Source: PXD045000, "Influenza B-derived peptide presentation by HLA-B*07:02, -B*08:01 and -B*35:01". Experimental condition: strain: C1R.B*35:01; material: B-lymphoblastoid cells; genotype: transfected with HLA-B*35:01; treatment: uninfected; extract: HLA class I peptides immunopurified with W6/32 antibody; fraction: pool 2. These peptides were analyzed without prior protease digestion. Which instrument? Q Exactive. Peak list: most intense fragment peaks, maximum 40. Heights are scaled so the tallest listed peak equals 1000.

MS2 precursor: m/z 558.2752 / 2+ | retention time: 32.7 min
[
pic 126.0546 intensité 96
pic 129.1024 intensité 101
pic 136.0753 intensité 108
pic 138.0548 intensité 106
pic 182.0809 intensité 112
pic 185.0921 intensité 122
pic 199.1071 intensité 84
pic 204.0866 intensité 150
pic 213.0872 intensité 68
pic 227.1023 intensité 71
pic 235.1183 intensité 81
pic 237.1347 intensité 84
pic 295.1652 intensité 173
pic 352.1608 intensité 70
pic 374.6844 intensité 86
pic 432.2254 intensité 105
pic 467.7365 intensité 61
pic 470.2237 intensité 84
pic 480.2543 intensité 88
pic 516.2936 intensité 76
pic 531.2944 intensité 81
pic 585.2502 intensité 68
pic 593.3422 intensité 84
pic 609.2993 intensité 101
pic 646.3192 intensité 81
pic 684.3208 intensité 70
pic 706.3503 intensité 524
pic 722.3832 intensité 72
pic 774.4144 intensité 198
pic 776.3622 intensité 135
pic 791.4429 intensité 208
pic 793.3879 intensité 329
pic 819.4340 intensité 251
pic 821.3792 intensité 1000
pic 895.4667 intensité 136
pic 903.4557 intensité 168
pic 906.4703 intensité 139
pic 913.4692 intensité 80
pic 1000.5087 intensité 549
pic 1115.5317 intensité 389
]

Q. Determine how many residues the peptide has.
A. Length: 9 residues.

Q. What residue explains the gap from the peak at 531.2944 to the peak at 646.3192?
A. The match is aspartate (D): gap 115.0248, residue mass 115.0269.

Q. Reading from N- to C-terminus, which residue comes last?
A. Tyrosine [Y].

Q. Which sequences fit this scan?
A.
1. DPEKDVHIY | 99%

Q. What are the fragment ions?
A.
| m/z | ion |
|---|---|
| 821.38 | b7+ |
| 1000.51 | y8+ |
| 706.35 | internal PEKDVH |
| 1115.53 | prec+ |
| 793.39 | a7+ |
| 774.41 | y6+ |
| 295.17 | y2+ |
| 903.46 | y7+ |
| 185.09 | a2+ |
| 182.08 | y1+ |
| 136.08 | imm. Y |
| 432.23 | y3+ |
| 480.25 | internal KDVH |
| 237.13 | internal VH |
| 470.22 | b4+ |
| 646.32 | y5+ |
| 531.29 | y4+ |
| 227.10 | b4-NH3++ |
| 352.16 | internal DVH |
| 684.32 | b6+ |
| 213.09 | b2+ |
| 585.25 | b5+ |
| 467.74 | b8++ |

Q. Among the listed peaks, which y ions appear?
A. y1, y2, y3, y4, y5, y6, y7 and y8.